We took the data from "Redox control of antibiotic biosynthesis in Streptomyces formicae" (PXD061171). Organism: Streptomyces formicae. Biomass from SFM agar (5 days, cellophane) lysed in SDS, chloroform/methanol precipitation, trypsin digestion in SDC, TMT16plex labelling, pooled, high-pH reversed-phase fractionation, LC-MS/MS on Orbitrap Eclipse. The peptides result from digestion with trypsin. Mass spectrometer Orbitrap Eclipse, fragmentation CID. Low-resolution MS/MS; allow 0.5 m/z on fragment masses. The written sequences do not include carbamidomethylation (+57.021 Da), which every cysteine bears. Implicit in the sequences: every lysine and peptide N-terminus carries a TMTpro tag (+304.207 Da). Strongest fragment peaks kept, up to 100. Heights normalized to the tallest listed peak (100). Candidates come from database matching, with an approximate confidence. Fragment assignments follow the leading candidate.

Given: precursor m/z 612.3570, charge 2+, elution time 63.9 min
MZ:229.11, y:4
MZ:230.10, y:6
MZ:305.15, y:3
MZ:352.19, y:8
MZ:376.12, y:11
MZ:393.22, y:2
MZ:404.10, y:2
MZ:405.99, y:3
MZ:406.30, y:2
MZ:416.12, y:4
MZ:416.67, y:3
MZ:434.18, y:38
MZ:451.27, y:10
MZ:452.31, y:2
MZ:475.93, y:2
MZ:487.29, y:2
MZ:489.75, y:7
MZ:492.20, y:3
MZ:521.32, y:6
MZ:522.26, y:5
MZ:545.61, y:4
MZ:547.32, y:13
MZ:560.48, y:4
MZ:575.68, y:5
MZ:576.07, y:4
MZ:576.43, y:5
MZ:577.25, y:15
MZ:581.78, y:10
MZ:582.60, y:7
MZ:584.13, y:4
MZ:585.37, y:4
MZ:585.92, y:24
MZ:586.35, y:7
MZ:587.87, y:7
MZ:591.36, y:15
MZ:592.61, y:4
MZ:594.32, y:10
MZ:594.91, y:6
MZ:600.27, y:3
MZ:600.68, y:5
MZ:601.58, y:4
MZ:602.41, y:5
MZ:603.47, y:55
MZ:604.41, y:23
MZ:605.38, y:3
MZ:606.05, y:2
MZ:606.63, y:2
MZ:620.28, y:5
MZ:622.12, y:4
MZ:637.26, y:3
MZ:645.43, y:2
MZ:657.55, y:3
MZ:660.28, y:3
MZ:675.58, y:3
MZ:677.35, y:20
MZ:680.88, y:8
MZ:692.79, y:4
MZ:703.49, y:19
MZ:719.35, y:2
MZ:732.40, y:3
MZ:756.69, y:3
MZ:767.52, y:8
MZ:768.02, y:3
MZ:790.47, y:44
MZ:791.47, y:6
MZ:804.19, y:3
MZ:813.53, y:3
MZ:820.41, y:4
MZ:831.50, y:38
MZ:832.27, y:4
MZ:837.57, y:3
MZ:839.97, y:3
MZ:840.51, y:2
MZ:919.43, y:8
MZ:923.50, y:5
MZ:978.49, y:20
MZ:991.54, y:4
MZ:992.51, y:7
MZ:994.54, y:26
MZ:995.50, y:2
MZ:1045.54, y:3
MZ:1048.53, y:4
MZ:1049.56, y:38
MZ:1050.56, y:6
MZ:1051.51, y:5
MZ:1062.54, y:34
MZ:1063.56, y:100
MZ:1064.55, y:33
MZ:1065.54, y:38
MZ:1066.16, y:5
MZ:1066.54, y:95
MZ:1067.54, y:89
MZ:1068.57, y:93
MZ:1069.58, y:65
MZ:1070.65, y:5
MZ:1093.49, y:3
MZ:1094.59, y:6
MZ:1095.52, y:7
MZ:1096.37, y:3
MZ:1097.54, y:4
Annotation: [(393.22, "y3 +FAR"), (521.32, "y4 +Q"), (620.28, "y5 +V"), (677.35, "y6 +G"), (790.47, "y7 +L"), (434.18, "b1 +E"), (547.32, "b2 +L"), (703.49, "b4 +GV"), (831.50, "b5 +Q"), (978.49, "b6 +F"), (1049.56, "b7 +A"), (229.11, "y2-NH3"), (376.12, "y3-NH3"), (660.28, "y6-NH3"), (586.35, "b3-H2O"), (813.53, "b5-H2O"), (406.30, "a1"), (576.43, "a3"), (603.47, "parent-H2O 2+"), (791.47, "y7 isotope"), (1050.56, "b7 isotope")]
Top hit: ELGVQFAR
Reliability: confident
Modifications: only the fixed ones | Chemical formula: C49[13C]7H91N13[15N]2O15 | Calculated monoisotopic mass: 1222.6995 Da | Matched intensity: 27% | Bond coverage: 7 of 7 | Measured neutral mass: 1222.699 Da | Residues the ladder does not order: none